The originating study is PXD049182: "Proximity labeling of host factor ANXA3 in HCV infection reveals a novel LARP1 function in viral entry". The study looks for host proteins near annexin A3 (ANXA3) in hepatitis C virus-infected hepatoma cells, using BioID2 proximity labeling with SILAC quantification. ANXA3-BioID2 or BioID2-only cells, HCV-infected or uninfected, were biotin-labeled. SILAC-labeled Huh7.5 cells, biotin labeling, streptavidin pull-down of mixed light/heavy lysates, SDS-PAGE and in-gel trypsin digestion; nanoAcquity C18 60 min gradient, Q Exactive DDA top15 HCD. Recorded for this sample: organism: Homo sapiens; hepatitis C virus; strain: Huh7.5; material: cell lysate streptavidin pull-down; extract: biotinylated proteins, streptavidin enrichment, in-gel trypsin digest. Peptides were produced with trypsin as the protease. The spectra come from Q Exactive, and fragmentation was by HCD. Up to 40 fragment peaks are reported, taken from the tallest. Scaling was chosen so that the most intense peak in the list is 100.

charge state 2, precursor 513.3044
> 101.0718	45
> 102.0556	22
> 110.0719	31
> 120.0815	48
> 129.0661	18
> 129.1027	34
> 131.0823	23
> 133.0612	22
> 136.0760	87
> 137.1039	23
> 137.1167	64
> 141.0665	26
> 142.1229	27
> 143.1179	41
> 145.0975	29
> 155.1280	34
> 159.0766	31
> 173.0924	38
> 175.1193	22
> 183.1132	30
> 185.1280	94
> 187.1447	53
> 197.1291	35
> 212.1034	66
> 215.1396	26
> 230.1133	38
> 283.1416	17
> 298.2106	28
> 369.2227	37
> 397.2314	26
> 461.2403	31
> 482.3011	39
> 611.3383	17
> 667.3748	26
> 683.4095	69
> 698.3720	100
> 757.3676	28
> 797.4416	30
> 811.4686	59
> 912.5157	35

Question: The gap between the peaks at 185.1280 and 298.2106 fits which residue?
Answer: The gap comes to 113.0826. The residue that fits is leucine or isoleucine (L/I), residue mass 113.0841.

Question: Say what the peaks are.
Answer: y_1 at 185.1280, y_2 at 298.2106, y_6 at 683.4095, y_7 at 811.4686, y_8 at 912.5157, b_2 at 215.1396, y_7-H2O 2+ at 397.2314, b_2-H2O at 197.1291, a_2 at 187.1447, Q immonium at 101.0718

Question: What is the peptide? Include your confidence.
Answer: ITQSNAILR[Label:13C(6)15N(4)]
Probability correct: 99%